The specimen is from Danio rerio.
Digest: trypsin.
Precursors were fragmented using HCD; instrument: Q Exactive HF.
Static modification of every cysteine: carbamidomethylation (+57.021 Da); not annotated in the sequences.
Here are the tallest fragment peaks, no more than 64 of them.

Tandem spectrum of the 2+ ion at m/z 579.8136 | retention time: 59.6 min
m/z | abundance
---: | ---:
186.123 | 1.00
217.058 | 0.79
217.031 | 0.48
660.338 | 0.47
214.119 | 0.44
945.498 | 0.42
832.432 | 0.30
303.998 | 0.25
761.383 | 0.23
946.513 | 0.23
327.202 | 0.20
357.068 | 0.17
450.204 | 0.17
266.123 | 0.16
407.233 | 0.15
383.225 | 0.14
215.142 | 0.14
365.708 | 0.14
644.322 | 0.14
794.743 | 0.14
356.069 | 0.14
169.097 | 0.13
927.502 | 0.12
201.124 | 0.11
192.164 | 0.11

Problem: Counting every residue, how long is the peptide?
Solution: Its length is 11 residues.

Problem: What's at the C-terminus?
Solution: K = lysine.

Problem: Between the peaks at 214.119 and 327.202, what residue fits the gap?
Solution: The step is 113.083; leucine or isoleucine (L/I) has residue mass 113.084 and matches it.

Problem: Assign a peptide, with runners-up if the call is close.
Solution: NVLATPIMN[+0.9840]GK
Est. probability: 95%
Alternatives: none in contention

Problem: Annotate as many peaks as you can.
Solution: 186.123 a2; 214.119 b2; 327.202 b3; 450.204 y4; 660.338 y6; 761.383 y7; 832.432 y8; 927.502 y9-H2O; 945.498 y9

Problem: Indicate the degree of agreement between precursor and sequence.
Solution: Theoretical m/z 579.8130; mass error +1.0 ppm.

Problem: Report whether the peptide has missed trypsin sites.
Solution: No missed cleavages.

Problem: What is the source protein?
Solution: Phosphodiesterase (pde6a, Q800E7), residues 177 to 187.